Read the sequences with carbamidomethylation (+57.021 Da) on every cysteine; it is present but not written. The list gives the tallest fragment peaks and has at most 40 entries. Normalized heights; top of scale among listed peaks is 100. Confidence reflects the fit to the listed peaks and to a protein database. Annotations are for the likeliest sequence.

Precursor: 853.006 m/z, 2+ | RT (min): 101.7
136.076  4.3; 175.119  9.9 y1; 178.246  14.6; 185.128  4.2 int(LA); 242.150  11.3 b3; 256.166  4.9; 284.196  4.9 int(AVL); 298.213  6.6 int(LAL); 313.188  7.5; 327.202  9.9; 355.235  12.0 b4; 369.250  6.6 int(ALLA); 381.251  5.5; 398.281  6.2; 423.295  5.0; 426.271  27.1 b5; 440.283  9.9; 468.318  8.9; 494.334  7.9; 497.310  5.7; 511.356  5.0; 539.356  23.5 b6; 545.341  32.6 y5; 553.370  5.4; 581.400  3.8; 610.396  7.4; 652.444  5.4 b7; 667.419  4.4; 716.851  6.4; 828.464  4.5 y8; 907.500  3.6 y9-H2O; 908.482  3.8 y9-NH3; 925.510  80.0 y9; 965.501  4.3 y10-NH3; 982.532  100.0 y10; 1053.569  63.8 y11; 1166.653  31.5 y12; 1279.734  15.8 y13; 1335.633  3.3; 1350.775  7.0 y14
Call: AAVLALLAGPPADSGLIR (prob. 0.99)
Mods: none
Calculated mass: 1703.9934 Da
Residues the ladder does not order: A1-V3, P11-D13, S14-I17

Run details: The material is from Moorella thermoacetica ATCC 39073. The sample: strain: ATCC 39073. Digestion protease: trypsin. How were the spectra acquired? On Orbitrap Fusion Lumos, using HCD.